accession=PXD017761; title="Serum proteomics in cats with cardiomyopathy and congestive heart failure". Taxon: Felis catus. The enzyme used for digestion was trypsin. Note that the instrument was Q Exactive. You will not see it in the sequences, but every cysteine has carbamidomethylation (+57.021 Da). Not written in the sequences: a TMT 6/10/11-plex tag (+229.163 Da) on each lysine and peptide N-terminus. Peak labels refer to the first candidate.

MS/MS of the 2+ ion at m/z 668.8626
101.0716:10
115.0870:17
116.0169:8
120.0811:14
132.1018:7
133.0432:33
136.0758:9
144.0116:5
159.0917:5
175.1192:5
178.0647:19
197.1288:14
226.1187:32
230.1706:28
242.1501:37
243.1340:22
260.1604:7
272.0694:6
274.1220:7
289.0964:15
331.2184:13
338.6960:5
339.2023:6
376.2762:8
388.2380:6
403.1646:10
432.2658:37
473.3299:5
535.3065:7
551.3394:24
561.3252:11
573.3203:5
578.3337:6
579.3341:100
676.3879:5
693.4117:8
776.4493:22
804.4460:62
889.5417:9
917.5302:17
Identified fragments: 101.0716 imm. Q, 120.0811 imm. F, 132.1018 y1, 133.0432 imm. C(cam), 226.1187 PQ internal, 230.1706 tag ion, 242.1501 y2-18, 243.1340 y2-17, 260.1604 y2, 274.1220 LC internal, 289.0964 CQ internal, 331.2184 b1, 339.2023 PQL internal, 403.1646 y3-17, 432.2658 b2, 551.3394 a3, 561.3252 b3-18, 579.3341 b3, 676.3879 b4, 776.4493 a5, 804.4460 b5, 917.5302 b6
Hits: {"TTFPQLCQL": "confident"}
Molecular formula: C57[13C]4H98N13[15N]O17S
Mass error: +3.5 ppm
Intensity explained: 78%
Source protein: Serotransferrin (TF, A0ABI7XZV6)
Residues: 184-192
Protein's organism: Felis catus
Cleavage: one end was not made by the enzyme